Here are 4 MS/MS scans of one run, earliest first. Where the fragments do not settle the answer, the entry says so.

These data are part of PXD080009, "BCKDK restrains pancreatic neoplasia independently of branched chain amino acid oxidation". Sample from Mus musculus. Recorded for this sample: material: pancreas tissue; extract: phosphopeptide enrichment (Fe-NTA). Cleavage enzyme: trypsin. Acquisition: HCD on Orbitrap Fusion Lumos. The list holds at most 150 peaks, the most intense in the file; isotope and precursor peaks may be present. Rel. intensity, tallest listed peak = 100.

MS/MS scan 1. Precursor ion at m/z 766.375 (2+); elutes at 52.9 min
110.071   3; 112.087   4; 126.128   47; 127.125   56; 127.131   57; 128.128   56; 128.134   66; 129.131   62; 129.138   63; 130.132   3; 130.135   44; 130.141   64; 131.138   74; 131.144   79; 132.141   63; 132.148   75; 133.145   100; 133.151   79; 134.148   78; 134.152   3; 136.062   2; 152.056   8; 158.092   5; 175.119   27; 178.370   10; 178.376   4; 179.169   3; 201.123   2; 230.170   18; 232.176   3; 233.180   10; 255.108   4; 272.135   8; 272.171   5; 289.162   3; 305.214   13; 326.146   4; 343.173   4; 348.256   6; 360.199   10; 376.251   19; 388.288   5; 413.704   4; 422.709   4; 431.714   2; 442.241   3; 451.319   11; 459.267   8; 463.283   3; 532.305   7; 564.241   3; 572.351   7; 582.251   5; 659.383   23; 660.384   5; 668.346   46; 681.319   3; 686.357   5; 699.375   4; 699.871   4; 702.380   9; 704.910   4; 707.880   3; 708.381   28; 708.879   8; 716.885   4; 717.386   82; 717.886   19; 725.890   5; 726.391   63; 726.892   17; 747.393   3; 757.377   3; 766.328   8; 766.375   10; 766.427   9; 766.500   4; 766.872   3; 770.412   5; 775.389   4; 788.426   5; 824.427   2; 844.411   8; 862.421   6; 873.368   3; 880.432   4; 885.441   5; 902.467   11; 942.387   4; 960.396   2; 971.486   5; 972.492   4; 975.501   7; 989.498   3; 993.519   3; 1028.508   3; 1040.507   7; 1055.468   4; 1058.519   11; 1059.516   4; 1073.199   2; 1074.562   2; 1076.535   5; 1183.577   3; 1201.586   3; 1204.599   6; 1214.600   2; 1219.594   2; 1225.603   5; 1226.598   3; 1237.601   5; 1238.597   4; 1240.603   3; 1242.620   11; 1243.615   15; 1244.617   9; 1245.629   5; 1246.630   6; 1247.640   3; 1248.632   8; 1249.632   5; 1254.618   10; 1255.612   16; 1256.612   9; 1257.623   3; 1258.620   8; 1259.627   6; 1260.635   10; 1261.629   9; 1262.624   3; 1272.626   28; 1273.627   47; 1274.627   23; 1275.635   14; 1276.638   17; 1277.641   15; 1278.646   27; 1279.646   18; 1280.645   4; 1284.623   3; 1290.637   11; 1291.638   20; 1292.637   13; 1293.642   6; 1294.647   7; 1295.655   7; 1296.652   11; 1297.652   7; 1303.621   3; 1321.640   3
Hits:
1. (tmtpro)-ASS(ph)NESLVANR	good
Peak annotations: y1 (175.119), y2 (289.162), y3 (360.199), y4 (459.267), y5 (572.351), y6 (659.383), y7 (788.426), y8 (902.467), b1 (376.251), b2 (463.283), b5 (873.368), b6 (960.396), y1-NH3 (158.092), y2-NH3 (272.135), y3-NH3 (343.173), y4-NH3 (442.241), y7-H2O (770.412), y8-NH3 (885.441), y9-H3PO4 (971.486), y10-H3PO4 (1058.519), b3-H3PO4 (532.305), b5-H3PO4 (775.389), b6-H3PO4 (862.421), b6-H2O (942.387), b7-H3PO4 (975.501), b7-H2O (1055.468), a1 (348.256), parent-H3PO4++ (717.386), parent-H2O++ (757.377), parent++ (766.375), immonium R-NH3 (112.087), intact tag (305.214), reporter (126.128), reporter (127.125), reporter (127.131), reporter (128.128), reporter (128.134), reporter (129.131), reporter (129.138), reporter (130.132), reporter (130.135), reporter (130.141), reporter (131.138), reporter (131.144), reporter (132.141), reporter (132.148), reporter (133.145), reporter (133.151), reporter (134.148), reporter (134.152), y6 M+1 (660.384), parent-H3PO4++ M+1 (717.886), parent++ M+1 (766.872), y9-H3PO4 M+1 (972.492), y10-H3PO4 M+1 (1059.516)

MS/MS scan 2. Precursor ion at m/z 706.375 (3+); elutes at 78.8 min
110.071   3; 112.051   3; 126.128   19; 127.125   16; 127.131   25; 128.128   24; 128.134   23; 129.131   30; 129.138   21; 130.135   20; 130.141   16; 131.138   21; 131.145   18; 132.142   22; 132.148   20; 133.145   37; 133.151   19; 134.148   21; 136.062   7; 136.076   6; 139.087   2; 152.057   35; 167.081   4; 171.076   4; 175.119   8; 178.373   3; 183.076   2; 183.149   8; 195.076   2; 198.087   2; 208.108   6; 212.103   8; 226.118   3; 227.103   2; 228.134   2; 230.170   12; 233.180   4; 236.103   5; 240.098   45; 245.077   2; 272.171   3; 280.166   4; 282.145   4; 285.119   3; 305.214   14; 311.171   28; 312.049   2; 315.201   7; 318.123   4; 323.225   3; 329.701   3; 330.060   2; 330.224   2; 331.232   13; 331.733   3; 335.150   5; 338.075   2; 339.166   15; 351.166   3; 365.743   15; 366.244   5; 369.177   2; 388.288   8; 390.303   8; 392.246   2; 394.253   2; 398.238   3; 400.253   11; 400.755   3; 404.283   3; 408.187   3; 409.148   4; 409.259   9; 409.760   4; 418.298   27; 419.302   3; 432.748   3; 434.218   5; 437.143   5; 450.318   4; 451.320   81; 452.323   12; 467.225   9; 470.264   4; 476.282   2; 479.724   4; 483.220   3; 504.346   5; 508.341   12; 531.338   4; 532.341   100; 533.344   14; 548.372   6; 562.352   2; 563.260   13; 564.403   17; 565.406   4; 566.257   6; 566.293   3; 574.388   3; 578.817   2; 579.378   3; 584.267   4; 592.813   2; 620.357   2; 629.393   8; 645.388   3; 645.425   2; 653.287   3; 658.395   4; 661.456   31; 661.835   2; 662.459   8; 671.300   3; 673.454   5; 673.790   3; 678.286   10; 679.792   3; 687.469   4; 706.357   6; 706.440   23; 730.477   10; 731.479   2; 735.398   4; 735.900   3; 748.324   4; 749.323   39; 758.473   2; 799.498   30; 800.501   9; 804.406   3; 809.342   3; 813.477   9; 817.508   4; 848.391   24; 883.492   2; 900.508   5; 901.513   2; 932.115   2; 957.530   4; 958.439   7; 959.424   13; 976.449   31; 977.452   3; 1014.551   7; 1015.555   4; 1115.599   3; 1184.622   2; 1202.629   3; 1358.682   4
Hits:
1. (tmtpro)-INPPSSGGTSSS(ph)PIK(tmtpro)	firm
Peak annotations: y1 (451.320), y2 (564.403), y3 (661.456), y3++ (331.232), b1 (418.298), b2 (532.341), b3 (629.393), b5 (813.477), b6 (900.508), b7 (957.530), b8 (1014.551), b9 (1115.599), b10 (1202.629), y4-H3PO4 (730.477), y4-H3PO4++ (365.743), y5-H3PO4 (817.508), y5-H3PO4++ (409.259), b10-H2O (1184.622), b12-H3PO4 (1358.682), a1 (390.303), a2 (504.346), int(PPS) (282.145), int(PPSS) (369.177), int(PPSSGG) (483.220), intact tag (305.214), reporter (126.128), reporter (127.125), reporter (127.131), reporter (128.128), reporter (128.134), reporter (129.131), reporter (129.138), reporter (130.135), reporter (130.141), reporter (131.138), reporter (131.145), reporter (132.142), reporter (132.148), reporter (133.145), reporter (133.151), reporter (134.148), y3++ M+1 (331.733), y4-H3PO4++ M+1 (366.244), y5-H3PO4++ M+1 (409.760), b1 M+1 (419.302), y1 M+1 (452.323), b2 M+1 (533.344), y2 M+1 (565.406), y3 M+1 (662.459), y4-H3PO4 M+1 (731.479), b6 M+1 (901.513), b8 M+1 (1015.555)

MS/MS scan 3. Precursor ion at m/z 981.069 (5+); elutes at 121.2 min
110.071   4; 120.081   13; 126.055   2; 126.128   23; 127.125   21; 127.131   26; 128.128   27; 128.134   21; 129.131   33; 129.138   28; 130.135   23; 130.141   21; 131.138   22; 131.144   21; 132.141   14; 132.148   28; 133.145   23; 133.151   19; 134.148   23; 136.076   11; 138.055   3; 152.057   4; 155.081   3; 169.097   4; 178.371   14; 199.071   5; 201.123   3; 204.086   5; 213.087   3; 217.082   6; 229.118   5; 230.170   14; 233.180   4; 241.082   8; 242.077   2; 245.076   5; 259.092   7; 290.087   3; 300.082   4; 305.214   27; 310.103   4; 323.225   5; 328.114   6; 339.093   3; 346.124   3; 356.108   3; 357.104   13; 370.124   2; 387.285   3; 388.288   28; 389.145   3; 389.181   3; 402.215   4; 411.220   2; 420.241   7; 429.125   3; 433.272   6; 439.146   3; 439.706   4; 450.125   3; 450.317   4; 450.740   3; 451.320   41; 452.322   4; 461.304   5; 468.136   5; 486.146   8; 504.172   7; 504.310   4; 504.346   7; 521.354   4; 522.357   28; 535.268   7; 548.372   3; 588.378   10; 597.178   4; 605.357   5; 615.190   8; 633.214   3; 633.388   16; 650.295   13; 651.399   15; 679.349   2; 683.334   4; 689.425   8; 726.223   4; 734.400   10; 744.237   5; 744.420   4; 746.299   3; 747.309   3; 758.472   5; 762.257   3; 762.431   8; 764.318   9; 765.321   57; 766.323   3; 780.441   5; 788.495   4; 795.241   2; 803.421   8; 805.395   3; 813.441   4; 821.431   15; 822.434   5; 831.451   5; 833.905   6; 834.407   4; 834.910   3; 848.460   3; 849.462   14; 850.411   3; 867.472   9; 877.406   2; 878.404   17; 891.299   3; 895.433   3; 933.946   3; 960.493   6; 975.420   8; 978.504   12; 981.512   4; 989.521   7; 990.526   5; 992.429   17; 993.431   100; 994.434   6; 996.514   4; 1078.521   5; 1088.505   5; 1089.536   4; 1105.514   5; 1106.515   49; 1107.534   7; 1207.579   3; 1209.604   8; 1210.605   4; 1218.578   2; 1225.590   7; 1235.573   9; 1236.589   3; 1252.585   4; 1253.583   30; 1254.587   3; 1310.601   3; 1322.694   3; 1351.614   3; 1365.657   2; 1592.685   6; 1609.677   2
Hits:
1. (tmtpro)-QATESPAYGIPLK(tmtpro)DGS(ph)EQTDEEAEGPFSDDEMVTHK(tmtpro)	tentative
2. (tmtpro)-QATESPAYGIPLK(tmtpro)DGSEQT(ph)DEEAEGPFSDDEMVTHK(tmtpro)	speculative
3. (tmtpro)-QATESPAY(ph)GIPLK(tmtpro)DGSEQTDEEAEGPFSDDEMVTHK(tmtpro)	speculative
These differ only in where the modification sits.
Peak annotations (top candidate): y1 (451.320), y2 (588.378), y3 (689.425), y4 (788.495), y9 (1365.657), y9++ (683.334), y11++ (805.395), y12++ (833.905), y14++ (933.946), b1 (433.272), b2 (504.310), b3 (605.357), b4 (734.400), b5 (821.431), b7 (989.521), b9 (1209.604), b10 (1322.694), b5-H2O (803.421), immonium H (110.071), immonium F (120.081), immonium Y (136.076), intact tag (305.214), reporter (126.128), reporter (127.125), reporter (127.131), reporter (128.128), reporter (128.134), reporter (129.131), reporter (129.138), reporter (130.135), reporter (130.141), reporter (131.138), reporter (131.144), reporter (132.141), reporter (132.148), reporter (133.145), reporter (133.151), reporter (134.148), y1 M+1 (452.322), b5 M+1 (822.434), y12++ M+1 (834.407), y12++ M+2 (834.910), b7 M+1 (990.526), b9 M+1 (1210.605)

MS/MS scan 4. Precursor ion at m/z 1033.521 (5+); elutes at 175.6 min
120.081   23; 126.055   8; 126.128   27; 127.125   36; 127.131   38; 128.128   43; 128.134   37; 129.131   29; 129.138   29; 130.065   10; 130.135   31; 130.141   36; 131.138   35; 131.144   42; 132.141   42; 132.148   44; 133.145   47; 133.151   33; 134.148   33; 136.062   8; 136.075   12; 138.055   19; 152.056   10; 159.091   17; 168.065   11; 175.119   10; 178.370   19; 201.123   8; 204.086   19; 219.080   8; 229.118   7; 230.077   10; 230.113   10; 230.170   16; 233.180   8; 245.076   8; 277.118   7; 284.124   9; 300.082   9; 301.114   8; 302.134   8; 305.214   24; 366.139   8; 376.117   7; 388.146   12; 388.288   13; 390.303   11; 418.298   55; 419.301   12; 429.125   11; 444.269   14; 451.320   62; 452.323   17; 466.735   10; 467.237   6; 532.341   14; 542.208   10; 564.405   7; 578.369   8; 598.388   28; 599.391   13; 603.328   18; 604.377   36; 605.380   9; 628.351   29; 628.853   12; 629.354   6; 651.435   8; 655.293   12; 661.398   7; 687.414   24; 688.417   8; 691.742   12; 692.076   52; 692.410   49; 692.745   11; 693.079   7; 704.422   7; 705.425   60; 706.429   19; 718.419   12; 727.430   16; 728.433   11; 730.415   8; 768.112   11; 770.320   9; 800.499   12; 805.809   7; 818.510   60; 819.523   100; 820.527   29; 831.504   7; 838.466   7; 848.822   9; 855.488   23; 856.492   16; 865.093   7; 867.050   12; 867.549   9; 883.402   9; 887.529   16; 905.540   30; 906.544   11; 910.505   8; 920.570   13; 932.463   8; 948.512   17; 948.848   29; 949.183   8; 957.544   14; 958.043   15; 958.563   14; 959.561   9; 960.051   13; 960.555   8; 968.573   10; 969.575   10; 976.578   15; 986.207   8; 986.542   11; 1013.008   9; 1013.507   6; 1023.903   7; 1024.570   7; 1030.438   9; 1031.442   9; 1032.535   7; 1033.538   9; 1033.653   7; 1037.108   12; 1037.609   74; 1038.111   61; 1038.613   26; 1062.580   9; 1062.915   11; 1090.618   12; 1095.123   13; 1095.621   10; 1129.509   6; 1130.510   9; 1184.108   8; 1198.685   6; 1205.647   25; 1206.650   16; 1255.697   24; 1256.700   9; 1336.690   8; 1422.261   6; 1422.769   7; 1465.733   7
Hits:
1. (tmtpro)-LWTLSANDMEDDSVDLIDS(ph)DELLDPEDLK(tmtpro)RPDPASLK(tmtpro)	fair
2. (tmtpro)-LWTLSANDMEDDS(ph)VDLIDSDELLDPEDLK(tmtpro)RPDPASLK(tmtpro)	speculative
These differ only in where the modification sits.
Peak annotations (top candidate): y1 (451.320), y2 (564.405), y3 (651.435), y5 (819.523), y10++ (867.050), y10+++ (578.369), y13++ (1037.609), y13+++ (692.076), y14++ (1095.123), y14+++ (730.415), y15+++ (768.112), y16+++ (805.809), y17+++ (848.822), b1 (418.298), b2 (604.377), b3 (705.425), b4 (818.510), b5 (905.540), b6 (976.578), b7 (1090.618), b8 (1205.647), b9 (1336.690), b10 (1465.733), y20-H3PO4++ (1422.261), b3-H2O (687.414), b4-H2O (800.499), b5-H2O (887.529), b6-H2O (958.563), a1 (390.303), int(LS) (201.123), int(DL) (229.118), int(ND) (230.077), int(ED) (245.076), int(DPA) (284.124), int(AND) (301.114), int(DSV) (302.134), int(DME) (376.117), int(SAND) (388.146), immonium W (159.091), intact tag (305.214), reporter (126.128), reporter (127.125), reporter (127.131), reporter (128.128), reporter (128.134), reporter (129.131), reporter (129.138), reporter (130.135), reporter (130.141), reporter (131.138), reporter (131.144), reporter (132.141), reporter (132.148), reporter (133.145), reporter (133.151), reporter (134.148), b1 M+1 (419.301), y1 M+1 (452.323), b2 M+1 (605.380), b3-H2O M+1 (688.417), y13+++ M+1 (692.410), y13+++ M+2 (692.745), y13+++ M+3 (693.079), b3 M+1 (706.429), y5 M+1 (820.527), y10++ M+1 (867.549), b5 M+1 (906.544), b6-H2O M+1 (959.561), y13++ M+1 (1038.111), y13++ M+2 (1038.613), y14++ M+1 (1095.621), b8 M+1 (1206.650), y20-H3PO4++ M+1 (1422.769)